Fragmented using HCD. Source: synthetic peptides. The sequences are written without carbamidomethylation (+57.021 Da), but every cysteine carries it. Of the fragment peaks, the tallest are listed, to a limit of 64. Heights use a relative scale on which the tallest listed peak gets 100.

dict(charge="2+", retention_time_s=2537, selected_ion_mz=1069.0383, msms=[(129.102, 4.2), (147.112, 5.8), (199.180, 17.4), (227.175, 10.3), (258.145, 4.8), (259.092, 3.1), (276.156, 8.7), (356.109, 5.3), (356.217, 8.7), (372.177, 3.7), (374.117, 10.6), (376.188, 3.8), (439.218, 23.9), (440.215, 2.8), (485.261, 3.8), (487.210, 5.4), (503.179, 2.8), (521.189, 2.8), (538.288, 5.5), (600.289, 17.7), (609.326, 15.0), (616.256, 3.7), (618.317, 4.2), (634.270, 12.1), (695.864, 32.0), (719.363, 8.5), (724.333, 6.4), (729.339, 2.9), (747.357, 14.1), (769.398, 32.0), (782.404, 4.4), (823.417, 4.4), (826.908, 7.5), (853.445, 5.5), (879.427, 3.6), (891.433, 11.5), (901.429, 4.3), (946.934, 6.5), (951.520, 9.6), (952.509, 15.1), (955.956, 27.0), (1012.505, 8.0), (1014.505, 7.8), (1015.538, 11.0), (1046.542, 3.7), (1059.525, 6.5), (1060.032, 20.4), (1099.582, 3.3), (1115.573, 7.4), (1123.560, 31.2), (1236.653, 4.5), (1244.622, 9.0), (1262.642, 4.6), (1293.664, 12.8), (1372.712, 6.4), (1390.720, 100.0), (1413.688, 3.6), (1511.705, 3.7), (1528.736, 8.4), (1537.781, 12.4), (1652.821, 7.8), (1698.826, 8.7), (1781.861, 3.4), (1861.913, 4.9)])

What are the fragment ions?
147.11	y1
276.16	y2
439.22	y3
538.29	y4
609.33	y5
823.42	y7
951.52	y8
1123.56	y10
1236.65	y11
1293.66	y12
1390.72	y13
695.86	y13++
1537.78	y14
769.40	y14++
1652.82	y15
826.91	y15++
1781.86	y16
891.43	y16++
955.96	y17++
1012.51	y18++
227.18	b2
356.22	b3
485.26	b4
600.29	b5
747.36	b6
901.43	b8
1014.51	b9
1528.74	b14
1861.91	b17
129.10	y1-H2O
258.15	y2-H2O
1372.71	y13-H2O
946.93	y17-H2O++
729.34	b6-H2O
1511.71	b14-NH3
199.18	a2
719.36	a6
1060.03	parent-H2O++
259.09	int(EE)
356.11	int(EED-H2O)
372.18	int(IEE)
374.12	int(EED)
440.22	int(PGIGD)
521.19	int(EEDF)

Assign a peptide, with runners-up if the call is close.
LIEEDFPGIGDKVDAVYEK
Conf.: 99%

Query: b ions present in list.
b2, b3, b4, b5, b6, b8, b9, b14 and b17.